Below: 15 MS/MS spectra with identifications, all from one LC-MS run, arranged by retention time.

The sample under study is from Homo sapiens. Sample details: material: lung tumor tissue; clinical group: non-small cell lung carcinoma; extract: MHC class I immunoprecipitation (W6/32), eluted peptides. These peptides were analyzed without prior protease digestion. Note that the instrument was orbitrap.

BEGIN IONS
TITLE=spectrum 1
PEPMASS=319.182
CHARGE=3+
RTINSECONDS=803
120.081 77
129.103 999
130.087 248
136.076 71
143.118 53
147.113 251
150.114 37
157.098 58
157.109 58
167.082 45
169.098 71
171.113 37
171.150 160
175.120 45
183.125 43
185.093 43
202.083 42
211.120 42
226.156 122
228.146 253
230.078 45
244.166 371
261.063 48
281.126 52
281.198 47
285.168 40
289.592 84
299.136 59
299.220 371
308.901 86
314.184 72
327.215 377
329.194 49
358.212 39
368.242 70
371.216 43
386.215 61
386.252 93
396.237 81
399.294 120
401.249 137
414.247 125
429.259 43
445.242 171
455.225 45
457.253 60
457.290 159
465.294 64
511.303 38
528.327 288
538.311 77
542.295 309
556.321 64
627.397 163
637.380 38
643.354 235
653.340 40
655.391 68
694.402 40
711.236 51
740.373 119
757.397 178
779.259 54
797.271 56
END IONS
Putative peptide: RAVSPSNPK
Posterior probability: 99%
Modifications: none; Observed mass: 954.524 Da
Interpreted peaks: 129.103 [y_1-H2O] | 327.215 [b_3] | 299.220 [a_3] | 244.166 [y_2] | 542.295 [y_5] | 228.146 [b_2] | 147.113 [y_1] | 130.087 [y_1-NH3] | 445.242 [y_4] | 414.247 [b_4] | 226.156 [y_2-H2O] | 386.252 [a_4] | 396.237 [b_4-H2O] | 299.136 [int(PSN)] | 281.126 [int(PSN-H2O)] | 211.120 [b_2-NH3] | 358.212 [y_3] | 511.303 [b_5]

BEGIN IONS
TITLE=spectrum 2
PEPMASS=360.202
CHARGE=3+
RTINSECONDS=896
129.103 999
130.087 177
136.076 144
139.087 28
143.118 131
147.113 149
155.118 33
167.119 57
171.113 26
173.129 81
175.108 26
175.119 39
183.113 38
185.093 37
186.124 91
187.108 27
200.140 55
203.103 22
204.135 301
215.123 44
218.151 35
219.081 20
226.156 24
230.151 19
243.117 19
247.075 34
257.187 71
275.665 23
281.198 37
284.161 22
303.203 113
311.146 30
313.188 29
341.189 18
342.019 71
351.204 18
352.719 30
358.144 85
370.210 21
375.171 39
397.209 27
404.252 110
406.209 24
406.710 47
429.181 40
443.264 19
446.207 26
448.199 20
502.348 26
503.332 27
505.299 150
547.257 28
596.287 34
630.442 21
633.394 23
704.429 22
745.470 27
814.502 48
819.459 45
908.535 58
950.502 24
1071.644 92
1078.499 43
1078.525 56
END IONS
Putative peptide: KMDAKTTVGK
Posterior probability: 99%
Modifications: none; Observed mass: 1077.584 Da
Interpreted peaks: 129.103 [y_1-H2O] | 204.135 [y_2] | 130.087 [y_1-NH3] | 505.299 [y_5] | 147.113 [y_1] | 303.203 [y_3] | 404.252 [y_4] | 186.124 [y_2-H2O] | 358.144 [b_3-NH3] | 819.459 [y_8] | 429.181 [b_4-NH3] | 375.171 [b_3] | 352.719 [y_7++] | 187.108 [y_2-NH3] | 446.207 [b_4] | 950.502 [y_9] | 633.394 [y_6] | 704.429 [y_7] | 243.117 [b_2-NH3]

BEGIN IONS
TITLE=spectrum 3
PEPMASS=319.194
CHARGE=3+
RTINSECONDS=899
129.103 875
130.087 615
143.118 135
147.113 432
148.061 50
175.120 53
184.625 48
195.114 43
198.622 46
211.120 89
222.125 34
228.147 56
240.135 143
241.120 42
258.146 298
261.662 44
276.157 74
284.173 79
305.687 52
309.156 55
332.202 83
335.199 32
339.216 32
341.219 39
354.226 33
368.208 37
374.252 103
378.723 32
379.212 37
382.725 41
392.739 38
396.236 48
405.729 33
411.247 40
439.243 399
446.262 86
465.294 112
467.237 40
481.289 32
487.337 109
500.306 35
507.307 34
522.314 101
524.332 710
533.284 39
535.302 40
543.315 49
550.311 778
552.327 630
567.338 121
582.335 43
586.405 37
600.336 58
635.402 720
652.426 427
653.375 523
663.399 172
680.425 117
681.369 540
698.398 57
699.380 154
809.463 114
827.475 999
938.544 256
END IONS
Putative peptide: KARGPGLEK
Posterior probability: 99%
Modifications: none; Observed mass: 954.560 Da
Interpreted peaks: 827.475 [y_8] | 129.103 [y_1-H2O] | 550.311 [b_6-NH3] | 130.087 [y_1-NH3] | 147.113 [y_1] | 652.426 [a_7] | 258.146 [y_2-H2O] | 663.399 [b_7-NH3] | 567.338 [b_6] | 680.425 [b_7] | 809.463 [b_8] | 446.262 [y_4] | 332.202 [b_7-NH3++] | 284.173 [b_6++] | 276.157 [y_2] | 600.336 [y_6] | 543.315 [y_5] | 396.236 [b_4-NH3] | 198.622 [b_4-NH3++] | 368.208 [int(RGPG)] | 405.729 [y_8-NH3++] | 378.723 [y_7++] | 339.216 [b_3-NH3]

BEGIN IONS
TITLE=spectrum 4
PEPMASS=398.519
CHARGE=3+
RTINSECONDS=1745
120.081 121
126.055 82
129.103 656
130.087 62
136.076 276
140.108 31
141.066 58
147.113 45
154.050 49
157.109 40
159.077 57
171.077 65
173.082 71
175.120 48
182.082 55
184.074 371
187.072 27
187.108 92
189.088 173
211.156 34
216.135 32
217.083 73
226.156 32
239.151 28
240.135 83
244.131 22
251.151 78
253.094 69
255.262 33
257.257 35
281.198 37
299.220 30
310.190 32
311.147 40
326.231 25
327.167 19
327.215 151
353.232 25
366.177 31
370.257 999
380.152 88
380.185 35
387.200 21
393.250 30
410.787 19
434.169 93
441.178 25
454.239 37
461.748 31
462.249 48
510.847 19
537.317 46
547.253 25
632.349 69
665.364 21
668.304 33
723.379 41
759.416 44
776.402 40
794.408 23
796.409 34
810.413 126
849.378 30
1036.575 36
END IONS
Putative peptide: SEKSTNLHDY
Posterior probability: 90%
Modifications: none; Observed mass: 1192.535 Da
Interpreted peaks: 136.076 [immonium Y] | 189.088 [a_2] | 434.169 [y_3] | 217.083 [b_2] | 182.082 [y_1] | 849.378 [y_7] | 547.253 [y_4] | 327.167 [b_3-H2O]

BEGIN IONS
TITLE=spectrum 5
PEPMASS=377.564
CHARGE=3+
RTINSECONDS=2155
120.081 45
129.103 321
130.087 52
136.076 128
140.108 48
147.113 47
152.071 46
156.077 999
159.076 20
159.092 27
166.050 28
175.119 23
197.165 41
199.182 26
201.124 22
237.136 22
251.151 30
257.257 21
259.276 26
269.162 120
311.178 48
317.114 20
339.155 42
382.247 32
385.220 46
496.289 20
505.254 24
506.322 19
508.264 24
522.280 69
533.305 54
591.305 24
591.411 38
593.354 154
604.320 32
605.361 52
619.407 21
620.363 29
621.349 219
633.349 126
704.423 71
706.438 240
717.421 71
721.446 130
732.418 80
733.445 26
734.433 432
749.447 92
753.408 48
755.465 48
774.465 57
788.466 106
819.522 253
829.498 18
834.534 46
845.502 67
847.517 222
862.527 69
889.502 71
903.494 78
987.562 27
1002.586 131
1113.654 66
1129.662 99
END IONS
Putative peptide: KLDRHVLIH
Posterior probability: 99%
Modifications: none; Observed mass: 1129.670 Da
Interpreted peaks: 156.077 [y_1] | 1002.586 [y_8] | 721.446 [a_6] | 633.349 [b_5-NH3] | 269.162 [y_2] | 749.447 [b_6] | 732.418 [b_6-NH3] | 889.502 [y_7] | 522.280 [int(LDRH)] | 862.527 [b_7] | 845.502 [b_7-NH3] | 834.534 [a_7] | 385.220 [int(LDR)] | 382.247 [y_3] | 251.151 [y_2-H2O] | 508.264 [int(DRHV)] | 496.289 [b_4-NH3] | 506.322 [int(RHVL)]

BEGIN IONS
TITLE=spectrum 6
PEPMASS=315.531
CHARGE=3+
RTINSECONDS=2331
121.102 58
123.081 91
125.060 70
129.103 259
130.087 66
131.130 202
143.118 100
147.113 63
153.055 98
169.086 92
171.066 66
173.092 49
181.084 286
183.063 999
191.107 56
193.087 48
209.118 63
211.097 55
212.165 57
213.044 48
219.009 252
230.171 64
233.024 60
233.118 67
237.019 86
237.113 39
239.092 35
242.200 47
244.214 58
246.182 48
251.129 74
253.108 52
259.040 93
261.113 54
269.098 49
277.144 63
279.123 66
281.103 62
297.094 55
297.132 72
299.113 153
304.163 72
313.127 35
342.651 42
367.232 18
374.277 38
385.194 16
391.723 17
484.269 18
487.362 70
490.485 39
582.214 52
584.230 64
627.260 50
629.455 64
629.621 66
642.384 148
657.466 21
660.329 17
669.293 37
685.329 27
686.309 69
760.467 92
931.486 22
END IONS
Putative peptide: AESGIIKVK
Posterior probability: 90%
Modifications: none; Observed mass: 943.571 Da
Interpreted peaks: 129.103 [y_1-H2O] | 487.362 [y_4] | 130.087 [y_1-NH3] | 147.113 [y_1] | 173.092 [a_2] | 246.182 [y_2] | 374.277 [y_3] | 657.466 [y_6]

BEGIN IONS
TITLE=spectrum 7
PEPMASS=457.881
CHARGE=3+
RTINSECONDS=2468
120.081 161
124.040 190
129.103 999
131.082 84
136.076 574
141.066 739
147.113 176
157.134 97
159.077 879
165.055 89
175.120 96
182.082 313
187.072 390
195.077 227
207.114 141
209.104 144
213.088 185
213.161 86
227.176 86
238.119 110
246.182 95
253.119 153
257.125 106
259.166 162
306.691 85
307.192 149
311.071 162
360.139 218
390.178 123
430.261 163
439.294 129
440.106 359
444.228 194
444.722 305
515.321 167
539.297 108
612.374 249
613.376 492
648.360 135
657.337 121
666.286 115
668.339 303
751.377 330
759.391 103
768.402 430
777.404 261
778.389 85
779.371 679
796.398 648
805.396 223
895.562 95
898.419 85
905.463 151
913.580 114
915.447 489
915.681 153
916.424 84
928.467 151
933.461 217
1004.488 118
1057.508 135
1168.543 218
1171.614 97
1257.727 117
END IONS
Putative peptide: GEQEDRPGLHAY
Posterior probability: 99%
Modifications: none; Observed mass: 1370.621 Da
Interpreted peaks: 159.077 [a_2] | 136.076 [immonium Y] | 187.072 [b_2] | 182.082 [y_1] | 1168.543 [y_10-NH3] | 253.119 [y_2] | 928.467 [y_8] | 1057.508 [y_9] | 390.178 [y_3] | 657.337 [y_6]

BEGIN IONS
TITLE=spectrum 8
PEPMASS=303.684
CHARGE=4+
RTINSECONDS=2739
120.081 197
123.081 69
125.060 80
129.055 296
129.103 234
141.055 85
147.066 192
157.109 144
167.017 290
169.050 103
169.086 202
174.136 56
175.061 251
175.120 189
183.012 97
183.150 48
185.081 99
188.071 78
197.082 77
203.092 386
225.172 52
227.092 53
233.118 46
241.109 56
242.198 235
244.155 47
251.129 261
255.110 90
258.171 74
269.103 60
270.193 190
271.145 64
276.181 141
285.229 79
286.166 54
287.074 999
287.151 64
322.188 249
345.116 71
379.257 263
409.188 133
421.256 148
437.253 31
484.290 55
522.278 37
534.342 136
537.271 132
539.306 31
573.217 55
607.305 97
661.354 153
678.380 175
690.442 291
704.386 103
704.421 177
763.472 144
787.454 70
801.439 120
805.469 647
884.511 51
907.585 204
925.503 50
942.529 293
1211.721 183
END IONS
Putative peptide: RLHDRIVFR
Posterior probability: 99%
Modifications: none; Observed mass: 1210.707 Da
Interpreted peaks: 805.469 [y_6] | 942.529 [y_7] | 690.442 [y_5] | 379.257 [a_3] | 322.188 [y_2] | 242.198 [a_2] | 120.081 [immonium F] | 270.193 [b_2] | 175.120 [y_1] | 1211.721 [precursor] | 678.380 [b_5] | 661.354 [b_5-NH3] | 421.256 [y_3] | 157.109 [y_1-H2O] | 534.342 [y_4] | 787.454 [y_6-H2O] | 484.290 [int(DRIV)] | 925.503 [y_7-NH3] | 522.278 [b_4] | 437.253 [b_7-NH3++]

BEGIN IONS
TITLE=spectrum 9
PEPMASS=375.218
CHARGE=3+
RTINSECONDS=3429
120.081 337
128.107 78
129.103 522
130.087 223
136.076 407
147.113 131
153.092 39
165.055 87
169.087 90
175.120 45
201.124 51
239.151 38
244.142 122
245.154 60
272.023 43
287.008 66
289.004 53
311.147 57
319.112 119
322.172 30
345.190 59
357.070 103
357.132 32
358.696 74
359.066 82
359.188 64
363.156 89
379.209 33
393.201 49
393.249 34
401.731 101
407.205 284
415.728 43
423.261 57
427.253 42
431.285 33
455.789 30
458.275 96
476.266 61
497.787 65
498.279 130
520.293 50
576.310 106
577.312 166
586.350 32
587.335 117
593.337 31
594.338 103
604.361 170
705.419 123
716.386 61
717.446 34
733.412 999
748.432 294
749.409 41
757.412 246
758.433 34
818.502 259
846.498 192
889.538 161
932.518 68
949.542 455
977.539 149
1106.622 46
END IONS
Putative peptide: RSYLGRLMK
Posterior probability: 99%
Modifications: none; Observed mass: 1122.632 Da
Interpreted peaks: 733.412 [b_6] | 129.103 [y_1-H2O] | 949.542 [y_8-H2O] | 136.076 [immonium Y] | 407.205 [b_3] | 818.502 [a_7] | 130.087 [y_1-NH3] | 846.498 [b_7] | 604.361 [y_5] | 577.312 [b_5] | 977.539 [b_8] | 147.113 [y_1] | 705.419 [a_6] | 244.142 [b_2] | 587.335 [y_5-NH3] | 358.696 [b_6-NH3++] | 716.386 [b_6-NH3] | 520.293 [b_4] | 717.446 [y_6] | 379.209 [a_3]

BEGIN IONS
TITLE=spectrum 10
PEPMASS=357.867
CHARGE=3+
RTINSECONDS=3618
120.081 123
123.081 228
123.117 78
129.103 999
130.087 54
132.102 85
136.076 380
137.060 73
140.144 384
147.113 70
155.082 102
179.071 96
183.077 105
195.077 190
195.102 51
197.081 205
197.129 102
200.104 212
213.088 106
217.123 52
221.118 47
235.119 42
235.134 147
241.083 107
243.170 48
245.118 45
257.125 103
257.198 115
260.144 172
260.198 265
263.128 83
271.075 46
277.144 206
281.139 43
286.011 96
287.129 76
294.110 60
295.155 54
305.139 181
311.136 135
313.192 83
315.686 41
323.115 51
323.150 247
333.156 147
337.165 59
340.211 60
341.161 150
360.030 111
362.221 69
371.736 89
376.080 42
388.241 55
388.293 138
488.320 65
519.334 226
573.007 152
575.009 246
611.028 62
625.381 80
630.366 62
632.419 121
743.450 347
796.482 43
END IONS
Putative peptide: [-17.0265]-QEAQIMKKL
Posterior probability: 99%
Modifications: cyclisation to pyroglutamate on the N-terminus; Observed mass: 1070.579 Da
Interpreted peaks: 743.450 [y_6-NH3] | 260.198 [y_2] | 519.334 [y_4] | 388.293 [y_3] | 632.419 [y_5] | 241.083 [b_2] | 213.088 [a_2] | 132.102 [y_1] | 294.110 [b_3-H2O] | 243.170 [y_2-NH3]

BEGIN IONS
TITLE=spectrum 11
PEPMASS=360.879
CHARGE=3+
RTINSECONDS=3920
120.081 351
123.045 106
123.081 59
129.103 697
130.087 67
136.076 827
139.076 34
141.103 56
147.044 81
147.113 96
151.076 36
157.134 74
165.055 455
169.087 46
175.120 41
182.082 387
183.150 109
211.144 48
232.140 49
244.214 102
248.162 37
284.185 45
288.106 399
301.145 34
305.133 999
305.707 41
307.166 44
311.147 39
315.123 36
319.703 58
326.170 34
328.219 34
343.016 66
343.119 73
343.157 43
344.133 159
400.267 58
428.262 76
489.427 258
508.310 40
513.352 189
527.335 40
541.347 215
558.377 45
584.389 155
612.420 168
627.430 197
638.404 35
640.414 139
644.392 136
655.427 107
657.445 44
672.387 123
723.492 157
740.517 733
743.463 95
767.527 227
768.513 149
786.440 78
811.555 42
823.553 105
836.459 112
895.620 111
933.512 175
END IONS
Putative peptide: KVLSRALMY
Posterior probability: 99%
Modifications: none; Observed mass: 1079.615 Da
Interpreted peaks: 136.076 [immonium Y] | 740.517 [a_7] | 182.082 [y_1] | 627.430 [a_6] | 584.389 [b_5] | 768.513 [b_7] | 655.427 [b_6] | 319.703 [b_6-NH3++] | 211.144 [b_2-NH3] | 284.185 [b_5-NH3++] | 638.404 [b_6-NH3] | 328.219 [b_6++]

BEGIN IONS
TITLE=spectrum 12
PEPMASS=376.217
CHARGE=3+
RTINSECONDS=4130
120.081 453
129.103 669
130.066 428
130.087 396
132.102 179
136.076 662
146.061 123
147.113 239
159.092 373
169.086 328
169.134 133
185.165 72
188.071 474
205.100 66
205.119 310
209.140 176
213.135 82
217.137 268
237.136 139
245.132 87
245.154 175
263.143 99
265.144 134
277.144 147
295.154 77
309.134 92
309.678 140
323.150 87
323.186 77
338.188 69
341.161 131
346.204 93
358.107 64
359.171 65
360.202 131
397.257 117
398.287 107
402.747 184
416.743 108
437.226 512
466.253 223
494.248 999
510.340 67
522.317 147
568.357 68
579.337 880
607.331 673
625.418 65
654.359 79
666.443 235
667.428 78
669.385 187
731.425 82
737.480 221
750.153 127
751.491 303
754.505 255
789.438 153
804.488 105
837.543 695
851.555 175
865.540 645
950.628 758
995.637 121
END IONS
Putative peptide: HVQPRTIYL
Posterior probability: 90%
Modifications: none; Observed mass: 1125.629 Da
Interpreted peaks: 136.076 [immonium Y] | 132.102 [y_1] | 209.140 [a_2] | 309.678 [b_5++] | 237.136 [b_2] | 360.202 [b_6++] | 416.743 [b_7++]

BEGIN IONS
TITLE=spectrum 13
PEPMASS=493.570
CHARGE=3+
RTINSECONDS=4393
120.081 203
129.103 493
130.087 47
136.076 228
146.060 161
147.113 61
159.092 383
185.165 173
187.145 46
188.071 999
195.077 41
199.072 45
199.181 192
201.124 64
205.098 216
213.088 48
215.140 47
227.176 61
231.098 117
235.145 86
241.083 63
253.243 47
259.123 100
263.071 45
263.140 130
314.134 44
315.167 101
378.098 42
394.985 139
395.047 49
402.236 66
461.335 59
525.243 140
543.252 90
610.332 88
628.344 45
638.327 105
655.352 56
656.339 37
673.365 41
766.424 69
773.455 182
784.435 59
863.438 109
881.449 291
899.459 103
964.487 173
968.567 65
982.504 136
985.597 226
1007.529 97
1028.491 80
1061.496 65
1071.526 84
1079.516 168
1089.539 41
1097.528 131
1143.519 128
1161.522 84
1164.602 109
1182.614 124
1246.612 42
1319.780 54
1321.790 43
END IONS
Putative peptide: EEQRIKDM[+15.9949]DLW
Posterior probability: 99%
Modifications: oxidation on M8; Observed mass: 1477.688 Da
Interpreted peaks: 159.092 [immonium W] | 881.449 [b_7-H2O] | 205.098 [y_1] | 525.243 [b_4-H2O] | 982.504 [b_8-CH4SO] | 1097.528 [b_9-CH4SO] | 1143.519 [b_9-H2O] | 231.098 [a_2] | 638.327 [b_5-H2O] | 899.459 [b_7] | 543.252 [b_4] | 1161.522 [b_9] | 1028.491 [b_8-H2O] | 766.424 [b_6-H2O] | 241.083 [b_2-H2O] | 784.435 [b_6] | 628.344 [a_5] | 378.098 [int(DM[+15.9949]D)] | 656.339 [b_5]

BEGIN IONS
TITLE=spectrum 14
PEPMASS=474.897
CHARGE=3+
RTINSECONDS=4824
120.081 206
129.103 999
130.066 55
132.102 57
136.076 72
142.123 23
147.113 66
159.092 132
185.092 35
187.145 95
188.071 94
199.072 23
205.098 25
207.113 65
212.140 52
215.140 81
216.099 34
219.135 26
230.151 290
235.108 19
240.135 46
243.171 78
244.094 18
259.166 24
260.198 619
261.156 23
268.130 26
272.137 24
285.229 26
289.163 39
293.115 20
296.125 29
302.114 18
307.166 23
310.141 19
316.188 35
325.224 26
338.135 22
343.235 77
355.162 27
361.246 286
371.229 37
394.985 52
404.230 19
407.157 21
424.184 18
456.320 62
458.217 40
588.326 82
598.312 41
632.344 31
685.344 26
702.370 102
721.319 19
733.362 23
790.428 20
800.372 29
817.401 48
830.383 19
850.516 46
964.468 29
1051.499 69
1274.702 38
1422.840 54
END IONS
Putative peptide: NEKSFDNIRNW
Posterior probability: 99%
Modifications: none; Observed mass: 1421.669 Da
Interpreted peaks: 120.081 [immonium F] | 159.092 [immonium W] | 702.370 [y_5] | 588.326 [y_4] | 1051.499 [y_8] | 817.401 [y_6] | 458.217 [y_3-NH3] | 216.099 [a_2] | 800.372 [y_6-NH3] | 964.468 [y_7] | 355.162 [b_3-NH3] | 685.344 [y_5-NH3] | 205.098 [y_1] | 721.319 [b_6] | 302.114 [y_2-NH3] | 244.094 [b_2]

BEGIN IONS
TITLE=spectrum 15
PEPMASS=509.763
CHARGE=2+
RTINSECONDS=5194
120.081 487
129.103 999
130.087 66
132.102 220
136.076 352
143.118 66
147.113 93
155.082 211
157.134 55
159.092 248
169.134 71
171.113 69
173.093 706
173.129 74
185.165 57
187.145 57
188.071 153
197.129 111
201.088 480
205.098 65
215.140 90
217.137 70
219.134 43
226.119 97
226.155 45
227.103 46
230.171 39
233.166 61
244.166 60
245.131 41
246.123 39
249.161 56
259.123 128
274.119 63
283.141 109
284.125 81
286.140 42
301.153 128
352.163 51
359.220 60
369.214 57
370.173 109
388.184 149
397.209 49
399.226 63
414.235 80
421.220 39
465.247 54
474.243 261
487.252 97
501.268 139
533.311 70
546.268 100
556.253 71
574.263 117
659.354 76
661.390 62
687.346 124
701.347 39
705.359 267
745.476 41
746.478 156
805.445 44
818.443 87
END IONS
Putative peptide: AEIGDKSWL
Posterior probability: 99%
Modifications: none; Observed mass: 1017.511 Da
Interpreted peaks: 173.093 [a_2] | 201.088 [b_2] | 705.359 [y_6] | 474.243 [y_8++] | 159.092 [immonium W] | 132.102 [y_1] | 388.184 [int(GDKS)] | 301.153 [int(GDK)] | 687.346 [y_6-H2O] | 818.443 [y_7] | 414.235 [int(IGDK)] | 533.311 [y_4] | 286.140 [int(IGD)] | 701.347 [b_7]